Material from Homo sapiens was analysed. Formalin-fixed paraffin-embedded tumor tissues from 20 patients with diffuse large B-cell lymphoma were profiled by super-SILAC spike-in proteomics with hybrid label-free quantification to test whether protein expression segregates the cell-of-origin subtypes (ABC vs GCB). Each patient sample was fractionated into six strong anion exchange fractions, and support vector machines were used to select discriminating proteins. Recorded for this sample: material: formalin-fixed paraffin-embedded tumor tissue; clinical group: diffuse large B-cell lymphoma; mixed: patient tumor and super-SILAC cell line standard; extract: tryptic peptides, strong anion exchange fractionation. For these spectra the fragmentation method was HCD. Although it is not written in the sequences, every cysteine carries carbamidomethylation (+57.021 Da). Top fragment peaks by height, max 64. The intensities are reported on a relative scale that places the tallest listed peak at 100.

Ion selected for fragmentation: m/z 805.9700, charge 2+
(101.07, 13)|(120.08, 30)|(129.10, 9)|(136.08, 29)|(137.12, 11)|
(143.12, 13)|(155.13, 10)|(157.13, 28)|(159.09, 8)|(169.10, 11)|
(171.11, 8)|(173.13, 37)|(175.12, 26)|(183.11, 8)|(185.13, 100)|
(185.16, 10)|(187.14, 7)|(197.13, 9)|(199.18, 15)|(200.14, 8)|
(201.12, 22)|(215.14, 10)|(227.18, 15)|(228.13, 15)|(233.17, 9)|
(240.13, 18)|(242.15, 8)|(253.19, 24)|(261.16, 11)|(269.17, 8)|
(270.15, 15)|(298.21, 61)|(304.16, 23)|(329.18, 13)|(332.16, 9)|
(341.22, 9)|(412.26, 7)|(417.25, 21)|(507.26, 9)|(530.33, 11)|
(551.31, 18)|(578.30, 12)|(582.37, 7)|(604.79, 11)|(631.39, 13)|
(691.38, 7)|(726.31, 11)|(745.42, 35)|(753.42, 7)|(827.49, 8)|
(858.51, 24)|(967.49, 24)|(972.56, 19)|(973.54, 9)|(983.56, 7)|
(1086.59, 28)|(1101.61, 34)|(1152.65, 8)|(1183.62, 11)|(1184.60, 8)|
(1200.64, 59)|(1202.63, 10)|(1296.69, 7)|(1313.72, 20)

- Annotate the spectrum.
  [(175.12, "y1+ +R"), (304.16, "y2+ +Q[+0.9840]"), (417.25, "y3+ +I"), (530.33, "y4+ +L"), (631.39, "y5+ +T"), (745.42, "y6+ +N"), (858.51, "y7+ +L"), (972.56, "y8+ +N"), (1086.59, "y9+ +N"), (1200.64, "y10+ +N"), (1313.72, "y11+ +L"), (185.13, "b2+ +IA"), (298.21, "b3+ +I"), (753.42, "b7+"), (1183.62, "y10-NH3+"), (1296.69, "y11-NH3+"), (157.13, "a2+"), (187.14, "internal TL-CO"), (197.13, "internal TL-H2O"), (199.18, "internal IL-CO"), (200.14, "internal LN-CO"), (215.14, "internal TL"), (227.18, "internal IL"), (228.13, "internal LN"), (329.18, "internal LNT"), (341.22, "internal ILN"), (412.26, "internal AILN")]

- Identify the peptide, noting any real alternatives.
  IAILNNNLNTLIQ[+0.9840]R
Confidence: firm

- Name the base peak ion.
  m/z: 185.13 | Ion: b2+ | Description: the first 2 residues (IA), charge 1+

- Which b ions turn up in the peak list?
  b2, b3 and b7.

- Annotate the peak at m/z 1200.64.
  m/z 1200.64: y10+, the last 10 residues (NNNLNTLIQR), charge 1+.

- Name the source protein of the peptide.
  HLA class II histocompatibility antigen, DP alpha 1 chain (HLA-DPA1, P20036), residues 94 to 107.